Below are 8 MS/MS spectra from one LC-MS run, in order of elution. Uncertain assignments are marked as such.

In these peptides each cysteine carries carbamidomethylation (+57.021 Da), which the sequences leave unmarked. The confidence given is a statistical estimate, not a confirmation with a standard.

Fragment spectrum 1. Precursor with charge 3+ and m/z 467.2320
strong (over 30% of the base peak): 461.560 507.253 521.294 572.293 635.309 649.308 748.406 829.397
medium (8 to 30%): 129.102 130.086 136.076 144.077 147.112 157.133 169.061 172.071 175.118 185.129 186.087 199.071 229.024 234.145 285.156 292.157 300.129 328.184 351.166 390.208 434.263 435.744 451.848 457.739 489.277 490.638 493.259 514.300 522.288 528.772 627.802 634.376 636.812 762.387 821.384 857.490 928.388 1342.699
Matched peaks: none made
Likeliest peptide: unknown

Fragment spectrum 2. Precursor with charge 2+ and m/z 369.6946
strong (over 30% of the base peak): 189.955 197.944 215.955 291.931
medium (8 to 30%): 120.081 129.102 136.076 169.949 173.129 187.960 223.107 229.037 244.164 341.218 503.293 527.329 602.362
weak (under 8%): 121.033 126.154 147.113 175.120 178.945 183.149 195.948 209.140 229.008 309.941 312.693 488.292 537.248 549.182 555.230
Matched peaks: none made
Likeliest peptide: unidentified

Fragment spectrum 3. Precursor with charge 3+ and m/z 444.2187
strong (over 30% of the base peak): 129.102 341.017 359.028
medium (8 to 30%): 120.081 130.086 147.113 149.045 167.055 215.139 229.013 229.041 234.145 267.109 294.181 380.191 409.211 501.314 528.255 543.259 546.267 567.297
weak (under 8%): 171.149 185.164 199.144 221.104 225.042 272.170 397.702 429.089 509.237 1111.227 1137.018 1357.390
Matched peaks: none made
Likeliest peptide: unknown

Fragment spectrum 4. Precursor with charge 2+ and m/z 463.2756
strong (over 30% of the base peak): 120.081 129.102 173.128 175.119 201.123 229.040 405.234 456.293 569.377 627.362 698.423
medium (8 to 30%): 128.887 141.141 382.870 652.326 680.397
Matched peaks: y1 at 175.119 | y4 at 456.293 | y5 at 569.377 | y6 at 698.423 | b6 at 680.397 | y7-NH3^2 at 405.234
Likeliest peptide: VQELPLAR (confidence 95%)

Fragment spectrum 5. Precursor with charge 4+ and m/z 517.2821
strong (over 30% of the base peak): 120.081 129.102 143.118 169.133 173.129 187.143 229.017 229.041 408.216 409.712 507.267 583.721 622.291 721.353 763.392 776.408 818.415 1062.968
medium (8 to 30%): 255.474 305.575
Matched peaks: none made
Likeliest peptide: no reliable match

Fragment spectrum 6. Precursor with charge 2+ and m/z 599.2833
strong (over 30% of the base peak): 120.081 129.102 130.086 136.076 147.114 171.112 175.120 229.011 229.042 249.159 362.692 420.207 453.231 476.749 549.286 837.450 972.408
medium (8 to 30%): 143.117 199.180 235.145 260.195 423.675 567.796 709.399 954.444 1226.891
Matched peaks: none made
Likeliest peptide: unknown

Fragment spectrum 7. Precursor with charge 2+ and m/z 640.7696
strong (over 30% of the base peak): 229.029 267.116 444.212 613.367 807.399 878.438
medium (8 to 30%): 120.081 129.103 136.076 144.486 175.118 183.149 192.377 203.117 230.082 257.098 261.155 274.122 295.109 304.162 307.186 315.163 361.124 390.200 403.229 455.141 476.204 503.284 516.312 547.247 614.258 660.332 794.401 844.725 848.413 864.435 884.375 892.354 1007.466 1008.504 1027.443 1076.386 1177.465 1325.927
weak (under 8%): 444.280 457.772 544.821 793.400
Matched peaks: none made
Likeliest peptide: no reliable match

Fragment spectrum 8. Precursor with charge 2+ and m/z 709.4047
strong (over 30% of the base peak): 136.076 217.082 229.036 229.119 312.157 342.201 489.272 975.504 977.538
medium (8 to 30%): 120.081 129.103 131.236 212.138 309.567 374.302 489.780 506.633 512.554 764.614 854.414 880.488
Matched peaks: y8 at 880.488 | y9 at 977.538 | y9^2 at 489.272 | b2 at 229.119 | b3 at 342.201
Likeliest peptide: VELVPPTPAEIPR (confidence 90%)

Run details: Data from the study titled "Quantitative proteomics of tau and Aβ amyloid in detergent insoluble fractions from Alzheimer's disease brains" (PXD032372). Source species: Homo sapiens. Sample details: material: frontal cortex; clinical group: Alzheimer's disease. The digesting enzyme was trypsin. Spectra were acquired by HCD fragmentation; the instrument was Orbitrap Eclipse.